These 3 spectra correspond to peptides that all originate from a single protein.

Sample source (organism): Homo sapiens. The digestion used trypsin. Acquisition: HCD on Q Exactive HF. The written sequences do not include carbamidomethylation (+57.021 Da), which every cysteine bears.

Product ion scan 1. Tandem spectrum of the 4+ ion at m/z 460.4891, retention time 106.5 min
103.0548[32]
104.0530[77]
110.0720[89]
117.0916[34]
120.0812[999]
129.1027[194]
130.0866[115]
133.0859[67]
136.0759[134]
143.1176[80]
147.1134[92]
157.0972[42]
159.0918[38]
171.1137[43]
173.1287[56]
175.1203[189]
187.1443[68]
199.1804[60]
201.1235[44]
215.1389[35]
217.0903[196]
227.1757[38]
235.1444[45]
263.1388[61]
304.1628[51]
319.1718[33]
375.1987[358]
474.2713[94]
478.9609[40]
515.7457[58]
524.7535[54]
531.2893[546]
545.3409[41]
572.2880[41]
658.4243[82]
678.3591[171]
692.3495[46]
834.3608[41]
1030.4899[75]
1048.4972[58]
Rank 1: MKKEDDSLTIFGVAER
Chance of being right: 0.99
Peak identities: 175.1203 is y1, 304.1628 is y2, 375.1987 is y3, 474.2713 is y4, 531.2893 is y5, 678.3591 is y6, 130.0866 is b3(3+), 834.3608 is b7, 1048.4972 is b9, 524.7535 is b9(2+), 1030.4899 is b9-18, 515.7457 is b9-18(2+), 572.2880 is b10-18(2+), 129.1027 is int(GV-28), 143.1176 is int(VA-28), 157.0972 is int(GV), 171.1137 is int(VA), 173.1287 is int(SL-28), 187.1443 is int(LT-28), 201.1235 is int(SL), 215.1389 is int(LT), 104.0530 is immonium M, 120.0812 is immonium F

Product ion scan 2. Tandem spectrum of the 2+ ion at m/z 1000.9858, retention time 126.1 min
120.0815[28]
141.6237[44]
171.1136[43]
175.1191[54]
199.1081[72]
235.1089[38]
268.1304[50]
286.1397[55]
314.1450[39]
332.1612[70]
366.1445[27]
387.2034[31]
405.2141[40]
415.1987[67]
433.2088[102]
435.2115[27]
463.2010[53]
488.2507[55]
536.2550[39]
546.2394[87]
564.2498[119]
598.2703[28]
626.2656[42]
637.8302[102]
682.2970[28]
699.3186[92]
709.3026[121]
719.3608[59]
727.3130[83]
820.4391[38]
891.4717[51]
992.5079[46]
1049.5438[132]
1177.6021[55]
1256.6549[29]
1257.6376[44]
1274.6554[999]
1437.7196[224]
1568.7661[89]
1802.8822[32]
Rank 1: TPSFMYPQGTASSQMVLR
Chance of being right: 0.99
Peak identities: 175.1191 is y1, 820.4391 is y7, 891.4717 is y8, 1049.5438 is y10, 1177.6021 is y11, 1274.6554 is y12, 637.8302 is y12(2+), 1437.7196 is y13, 719.3608 is y13(2+), 1568.7661 is y14, 199.1081 is b2, 286.1397 is b3, 433.2088 is b4, 564.2498 is b5, 727.3130 is b6, 488.2507 is y9-17(2+), 1256.6549 is y12-18, 1257.6376 is y12-17, 268.1304 is b3-18, 415.1987 is b4-18, 546.2394 is b5-18, 709.3026 is b6-18, 171.1136 is a2, 405.2141 is a4, 536.2550 is a5, 699.3186 is a6, 235.1089 is int(SF), 332.1612 is int(PSF), 463.2010 is int(PSFM), 626.2656 is int(PSFMY), 120.0815 is immonium F

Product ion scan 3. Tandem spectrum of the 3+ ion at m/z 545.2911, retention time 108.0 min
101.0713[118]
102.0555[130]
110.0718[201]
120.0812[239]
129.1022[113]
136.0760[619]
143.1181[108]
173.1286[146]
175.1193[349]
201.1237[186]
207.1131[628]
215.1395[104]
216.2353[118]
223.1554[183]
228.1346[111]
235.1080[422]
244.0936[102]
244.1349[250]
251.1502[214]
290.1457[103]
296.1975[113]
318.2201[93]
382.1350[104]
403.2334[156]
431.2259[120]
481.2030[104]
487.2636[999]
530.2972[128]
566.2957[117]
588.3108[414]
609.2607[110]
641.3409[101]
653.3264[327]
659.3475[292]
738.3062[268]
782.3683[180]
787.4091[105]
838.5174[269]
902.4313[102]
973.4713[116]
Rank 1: AYLTVLADQATPTNR
Chance of being right: 0.99
Peak identities: 175.1193 is y1, 487.2636 is y4, 244.1349 is y4(2+), 588.3108 is y5, 659.3475 is y6, 787.4091 is y7, 902.4313 is y8, 973.4713 is y9, 235.1080 is b2, 641.3409 is y6-18, 431.2259 is b4-18, 530.2972 is b5-18, 207.1131 is a2, 173.1286 is int(TV-28), 201.1237 is int(TV), 215.1395 is int(LT), 244.0936 is int(DQ), 101.0713 is immonium Q, 136.0760 is immonium Y

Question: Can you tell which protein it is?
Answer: Neurofascin (NFASC, O94856).

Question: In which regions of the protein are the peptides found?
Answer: TPSFMYPQGTASSQMVLR (243-260), MKKEDDSLTIFGVAER (570-585), AYLTVLADQATPTNR (605-619).

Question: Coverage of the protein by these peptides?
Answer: 4%, that is 49 of 1347 residues.